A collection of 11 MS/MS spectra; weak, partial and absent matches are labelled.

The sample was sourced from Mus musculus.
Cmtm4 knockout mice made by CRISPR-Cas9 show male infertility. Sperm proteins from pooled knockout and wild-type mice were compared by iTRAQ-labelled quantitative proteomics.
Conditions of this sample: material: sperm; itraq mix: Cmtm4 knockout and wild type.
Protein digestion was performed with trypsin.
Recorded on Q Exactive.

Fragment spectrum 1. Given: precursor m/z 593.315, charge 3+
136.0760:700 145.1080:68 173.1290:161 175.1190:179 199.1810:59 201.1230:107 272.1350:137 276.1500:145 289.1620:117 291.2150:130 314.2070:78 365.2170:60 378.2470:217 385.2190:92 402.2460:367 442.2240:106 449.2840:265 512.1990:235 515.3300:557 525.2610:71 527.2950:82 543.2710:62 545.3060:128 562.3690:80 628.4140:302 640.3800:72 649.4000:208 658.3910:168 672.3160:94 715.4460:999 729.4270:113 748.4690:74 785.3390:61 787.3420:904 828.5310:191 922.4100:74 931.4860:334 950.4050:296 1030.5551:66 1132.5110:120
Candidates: unknown

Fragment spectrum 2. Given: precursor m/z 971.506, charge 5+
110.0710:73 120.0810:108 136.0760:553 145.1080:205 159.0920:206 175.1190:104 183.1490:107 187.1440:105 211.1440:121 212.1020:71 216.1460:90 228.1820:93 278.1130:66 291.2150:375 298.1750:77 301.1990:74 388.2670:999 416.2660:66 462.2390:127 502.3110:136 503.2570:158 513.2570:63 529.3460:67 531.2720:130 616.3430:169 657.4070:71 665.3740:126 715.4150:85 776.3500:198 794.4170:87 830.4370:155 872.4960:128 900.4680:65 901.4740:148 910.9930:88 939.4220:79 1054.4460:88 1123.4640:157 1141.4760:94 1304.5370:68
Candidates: no peptide assigned

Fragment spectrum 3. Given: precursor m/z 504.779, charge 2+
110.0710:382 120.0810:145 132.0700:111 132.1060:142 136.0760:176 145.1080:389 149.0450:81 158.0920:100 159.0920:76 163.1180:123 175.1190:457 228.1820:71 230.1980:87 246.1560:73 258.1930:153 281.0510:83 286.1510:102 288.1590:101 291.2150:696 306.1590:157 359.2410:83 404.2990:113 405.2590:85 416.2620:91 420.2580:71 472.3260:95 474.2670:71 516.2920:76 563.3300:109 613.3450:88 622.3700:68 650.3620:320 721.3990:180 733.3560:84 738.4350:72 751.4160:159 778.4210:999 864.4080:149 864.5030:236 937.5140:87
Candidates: not identified

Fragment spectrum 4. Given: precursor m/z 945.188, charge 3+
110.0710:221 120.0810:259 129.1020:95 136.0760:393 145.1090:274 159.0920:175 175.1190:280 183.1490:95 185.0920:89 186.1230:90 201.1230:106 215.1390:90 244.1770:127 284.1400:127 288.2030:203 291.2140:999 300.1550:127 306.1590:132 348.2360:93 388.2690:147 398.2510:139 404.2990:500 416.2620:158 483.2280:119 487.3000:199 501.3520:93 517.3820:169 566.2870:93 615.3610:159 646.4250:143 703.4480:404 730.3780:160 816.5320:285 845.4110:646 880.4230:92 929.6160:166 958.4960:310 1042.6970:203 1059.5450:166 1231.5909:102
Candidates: no peptide assigned

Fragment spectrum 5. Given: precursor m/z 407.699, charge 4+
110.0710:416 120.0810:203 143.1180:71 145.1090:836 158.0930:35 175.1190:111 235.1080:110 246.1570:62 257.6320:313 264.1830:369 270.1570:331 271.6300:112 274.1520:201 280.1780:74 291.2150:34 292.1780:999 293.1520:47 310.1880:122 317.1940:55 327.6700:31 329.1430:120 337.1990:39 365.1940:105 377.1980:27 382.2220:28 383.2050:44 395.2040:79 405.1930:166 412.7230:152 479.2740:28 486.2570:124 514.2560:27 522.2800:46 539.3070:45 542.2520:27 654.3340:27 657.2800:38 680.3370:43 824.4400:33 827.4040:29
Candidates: unknown

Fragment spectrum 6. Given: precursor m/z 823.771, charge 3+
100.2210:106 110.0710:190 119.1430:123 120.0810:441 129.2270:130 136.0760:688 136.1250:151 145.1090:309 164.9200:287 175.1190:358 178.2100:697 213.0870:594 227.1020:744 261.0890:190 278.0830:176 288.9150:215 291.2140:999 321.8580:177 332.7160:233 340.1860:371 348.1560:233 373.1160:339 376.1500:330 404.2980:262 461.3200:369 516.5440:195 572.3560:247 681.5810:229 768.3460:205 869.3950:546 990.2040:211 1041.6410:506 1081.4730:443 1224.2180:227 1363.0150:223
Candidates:
* [+144.1021]-ASTFC[+57.0215]GTPDYIAPEILQGLK[+144.1021] (90%)
Calculated monoisotopic mass: 2468.2865 Da
Peaks accounted for:
imm. F 120.08
imm. Y 136.08
cleaved tag 145.11
internal PD 213.09
internal PE 227.10
y1 291.21
internal PEI 340.19
internal PDY 376.15
y2 404.30
y3 461.32
y4-NH3 572.36
b6 768.35
b7 869.40
y8 1041.64
b9 1081.47

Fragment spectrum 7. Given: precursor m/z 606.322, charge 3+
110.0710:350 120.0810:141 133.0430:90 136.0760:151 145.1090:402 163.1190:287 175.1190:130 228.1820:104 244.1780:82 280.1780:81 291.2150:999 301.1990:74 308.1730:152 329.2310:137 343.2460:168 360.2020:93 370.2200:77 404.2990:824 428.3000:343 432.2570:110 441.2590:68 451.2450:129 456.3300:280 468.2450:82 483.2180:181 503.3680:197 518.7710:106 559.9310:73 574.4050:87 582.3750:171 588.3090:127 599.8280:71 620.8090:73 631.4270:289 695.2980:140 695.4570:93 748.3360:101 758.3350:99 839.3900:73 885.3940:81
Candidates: no reliable match

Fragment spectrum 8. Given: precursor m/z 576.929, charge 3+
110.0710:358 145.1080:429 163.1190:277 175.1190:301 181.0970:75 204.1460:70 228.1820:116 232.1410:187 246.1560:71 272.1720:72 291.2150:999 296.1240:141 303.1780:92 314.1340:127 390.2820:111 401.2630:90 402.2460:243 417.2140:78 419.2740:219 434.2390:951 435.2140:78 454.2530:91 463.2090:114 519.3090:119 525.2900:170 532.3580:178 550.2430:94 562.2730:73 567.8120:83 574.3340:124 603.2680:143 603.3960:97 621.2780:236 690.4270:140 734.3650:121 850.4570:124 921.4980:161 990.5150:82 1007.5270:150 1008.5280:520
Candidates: none found

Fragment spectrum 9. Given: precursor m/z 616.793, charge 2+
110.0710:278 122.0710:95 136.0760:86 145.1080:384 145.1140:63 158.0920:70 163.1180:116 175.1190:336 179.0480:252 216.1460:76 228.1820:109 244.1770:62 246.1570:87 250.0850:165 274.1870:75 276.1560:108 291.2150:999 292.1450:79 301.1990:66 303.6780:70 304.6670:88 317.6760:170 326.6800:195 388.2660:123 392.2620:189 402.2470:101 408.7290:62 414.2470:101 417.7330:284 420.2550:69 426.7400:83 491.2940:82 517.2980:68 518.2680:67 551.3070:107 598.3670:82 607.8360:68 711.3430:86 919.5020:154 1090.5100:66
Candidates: none found

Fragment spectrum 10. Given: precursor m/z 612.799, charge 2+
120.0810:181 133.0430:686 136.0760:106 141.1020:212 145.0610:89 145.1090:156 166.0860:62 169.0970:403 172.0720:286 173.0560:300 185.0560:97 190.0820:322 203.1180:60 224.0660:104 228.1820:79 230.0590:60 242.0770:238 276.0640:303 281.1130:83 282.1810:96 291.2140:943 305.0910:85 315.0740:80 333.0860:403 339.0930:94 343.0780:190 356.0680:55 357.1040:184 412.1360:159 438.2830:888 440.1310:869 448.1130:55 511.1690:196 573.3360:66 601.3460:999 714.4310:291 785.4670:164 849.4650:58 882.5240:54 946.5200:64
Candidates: none found

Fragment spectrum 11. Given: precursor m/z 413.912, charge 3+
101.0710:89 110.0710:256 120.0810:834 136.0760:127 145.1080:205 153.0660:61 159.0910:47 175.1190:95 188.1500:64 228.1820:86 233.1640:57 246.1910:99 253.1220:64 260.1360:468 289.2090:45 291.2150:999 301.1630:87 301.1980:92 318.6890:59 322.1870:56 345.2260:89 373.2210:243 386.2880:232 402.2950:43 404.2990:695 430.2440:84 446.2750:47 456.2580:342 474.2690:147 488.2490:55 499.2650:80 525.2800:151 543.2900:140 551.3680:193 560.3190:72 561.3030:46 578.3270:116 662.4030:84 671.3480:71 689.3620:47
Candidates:
* [+144.1021]-DLTSQFLK[+144.1021] (98%)
Calculated monoisotopic mass: 1238.7114 Da
Peaks accounted for:
imm. Q 101.07
imm. F 120.08
cleaved tag 145.11
b1 260.14
y1 291.22
a2 345.23
b2 373.22
y2-H2O 386.29
y2 404.30
a3 446.28
b3-H2O 456.26
b3 474.27
b4-H2O 543.29
y3 551.37
b4 561.30
y4-NH3 662.40
b5-H2O 671.35
b5 689.36